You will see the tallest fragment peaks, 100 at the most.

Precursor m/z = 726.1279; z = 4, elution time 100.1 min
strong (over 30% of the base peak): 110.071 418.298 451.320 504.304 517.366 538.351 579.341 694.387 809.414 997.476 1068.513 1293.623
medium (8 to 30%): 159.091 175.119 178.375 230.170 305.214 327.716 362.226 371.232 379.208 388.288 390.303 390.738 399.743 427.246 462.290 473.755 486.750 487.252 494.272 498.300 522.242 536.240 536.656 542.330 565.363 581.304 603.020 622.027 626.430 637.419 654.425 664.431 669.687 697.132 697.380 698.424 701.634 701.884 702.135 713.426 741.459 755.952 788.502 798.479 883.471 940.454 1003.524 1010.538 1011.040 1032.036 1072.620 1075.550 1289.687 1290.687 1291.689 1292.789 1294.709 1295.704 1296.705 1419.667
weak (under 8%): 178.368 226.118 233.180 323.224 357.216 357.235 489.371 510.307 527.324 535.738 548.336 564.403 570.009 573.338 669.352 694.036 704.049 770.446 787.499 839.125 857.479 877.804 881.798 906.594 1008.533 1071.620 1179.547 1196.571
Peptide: [TMTpro]-LVHSGPGK[TMTpro]GS[Phospho]PQAGMDLSFATR
Conf.: very high
PTMs: a TMTpro tag on the N-terminus, a TMTpro tag on K8 and phosphorylation on S10
Chemical formula: C111[13C]14H204N31[15N]4O39PS
Calculated mass: 2900.4865 Da
Precursor mass error: -1.4 ppm
Intensity explained: 51%
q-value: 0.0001
Taxon: Mus musculus
Residues whose order the peaks leave open: P6-K8, G9-S10, F19-T21
Ions assigned: 110.071 is imm. H, 175.119 is y1, 226.118 is internal PQ, 305.214 is intact tag, 327.716 is b3 2+, 362.226 is b4-H2O 2+, 371.232 is b4 2+, 390.303 is a1, 390.738 is b5-H2O 2+, 399.743 is b5 2+, 418.298 is b1, 462.290 is b8 3+, 489.371 is a2, 494.272 is y4, 517.366 is b2, 581.304 is y5, 626.430 is a3, 654.425 is b3, 694.387 is y6, 701.634 is precursor-H3PO4 4+, 701.884 is precursor-H3PO4 4+ M+1, 702.135 is precursor-H3PO4 4+ M+2, 741.459 is b4, 755.952 is b10-H3PO4 2+, 798.479 is b5, 809.414 is y7, 940.454 is y8, 997.476 is y9, 1003.524 is y17-H3PO4 2+, 1032.036 is y18-H3PO4 2+, 1068.513 is y10, 1075.550 is y19-H3PO4 2+, 1179.547 is y11-NH3, 1196.571 is y11, 1293.623 is y12, 1419.667 is y14-H3PO4

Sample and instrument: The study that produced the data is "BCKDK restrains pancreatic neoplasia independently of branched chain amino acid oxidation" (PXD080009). The origin of the sample is Mus musculus. Recorded for this sample: material: pancreas tissue; extract: phosphopeptide enrichment (Fe-NTA). Proteins were digested with trypsin. Acquired on Orbitrap Fusion Lumos with HCD.